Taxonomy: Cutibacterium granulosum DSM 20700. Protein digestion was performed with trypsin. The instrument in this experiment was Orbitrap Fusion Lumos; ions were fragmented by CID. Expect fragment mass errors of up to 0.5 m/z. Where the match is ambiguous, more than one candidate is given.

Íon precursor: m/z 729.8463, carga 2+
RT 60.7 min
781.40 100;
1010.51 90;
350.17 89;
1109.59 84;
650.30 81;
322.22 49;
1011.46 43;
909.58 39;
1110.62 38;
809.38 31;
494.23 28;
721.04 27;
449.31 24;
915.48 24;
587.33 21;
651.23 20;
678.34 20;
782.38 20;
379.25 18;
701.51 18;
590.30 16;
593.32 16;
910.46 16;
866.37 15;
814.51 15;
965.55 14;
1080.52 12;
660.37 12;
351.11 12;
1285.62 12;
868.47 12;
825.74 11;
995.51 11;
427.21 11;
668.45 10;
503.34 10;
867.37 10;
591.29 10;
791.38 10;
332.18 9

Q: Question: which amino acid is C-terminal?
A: R, arginine.

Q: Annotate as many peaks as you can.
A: y3 = 379.25, y4 = 494.23, y5 = 593.32, y6 = 650.30, y7 = 781.40, y8 = 909.58, y9 = 1010.51, y10 = 1109.59, b2 = 350.17, b3 = 449.31, b5 = 678.34, b6 = 809.38, b7 = 866.37, b8 = 965.55, b9 = 1080.52, b2-H2O = 332.18, b5-H2O = 660.37, b6-H2O = 791.38, y2 or a2 = 322.22, precursor-H2O++ = 721.04, b2 isotope = 351.11, y6 isotope = 651.23, y7 isotope = 782.38, b7 isotope = 867.37, y8 isotope = 910.46, y9 isotope = 1011.46, y10 isotope = 1110.62

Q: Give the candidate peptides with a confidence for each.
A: {"YWVTQMGVDGFR": "very strong, 99%"}

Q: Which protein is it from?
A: Glycogen debranching protein GlgX (H641_01828, U1FEG1), residues 334 to 345.

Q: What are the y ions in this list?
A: y3, y4, y5, y6, y7, y8, y9 and y10.

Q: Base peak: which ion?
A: The signal at m/z 781.40 is annotated y7: the last 7 residues (MGVDGFR), charge 1+.